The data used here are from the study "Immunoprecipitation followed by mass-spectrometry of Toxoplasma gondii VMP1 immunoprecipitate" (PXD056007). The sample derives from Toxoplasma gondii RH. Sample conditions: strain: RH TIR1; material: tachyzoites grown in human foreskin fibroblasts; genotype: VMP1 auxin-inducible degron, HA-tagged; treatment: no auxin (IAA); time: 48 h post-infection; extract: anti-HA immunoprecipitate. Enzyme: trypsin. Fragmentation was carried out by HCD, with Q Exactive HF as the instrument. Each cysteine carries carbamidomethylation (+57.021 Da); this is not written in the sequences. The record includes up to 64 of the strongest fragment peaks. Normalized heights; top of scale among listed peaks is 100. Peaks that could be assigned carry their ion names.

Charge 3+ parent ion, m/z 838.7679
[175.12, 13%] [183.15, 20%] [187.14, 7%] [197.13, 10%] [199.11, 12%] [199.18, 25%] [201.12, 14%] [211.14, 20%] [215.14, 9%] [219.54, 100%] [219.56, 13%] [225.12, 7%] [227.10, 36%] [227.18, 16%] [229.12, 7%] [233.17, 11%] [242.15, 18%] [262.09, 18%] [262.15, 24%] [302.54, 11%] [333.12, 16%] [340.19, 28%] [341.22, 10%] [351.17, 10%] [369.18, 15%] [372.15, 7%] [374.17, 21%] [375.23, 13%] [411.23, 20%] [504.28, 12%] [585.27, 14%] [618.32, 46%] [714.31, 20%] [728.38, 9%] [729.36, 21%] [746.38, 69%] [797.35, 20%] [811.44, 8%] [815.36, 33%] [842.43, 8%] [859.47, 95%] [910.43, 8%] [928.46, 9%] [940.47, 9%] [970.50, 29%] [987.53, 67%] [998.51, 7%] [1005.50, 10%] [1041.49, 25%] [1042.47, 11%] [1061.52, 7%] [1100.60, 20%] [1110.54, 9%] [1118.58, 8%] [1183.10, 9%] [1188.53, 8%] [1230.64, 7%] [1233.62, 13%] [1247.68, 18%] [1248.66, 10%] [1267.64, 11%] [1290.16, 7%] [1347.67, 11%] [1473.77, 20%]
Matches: no confident match
Neutral mass: 2513.282 Da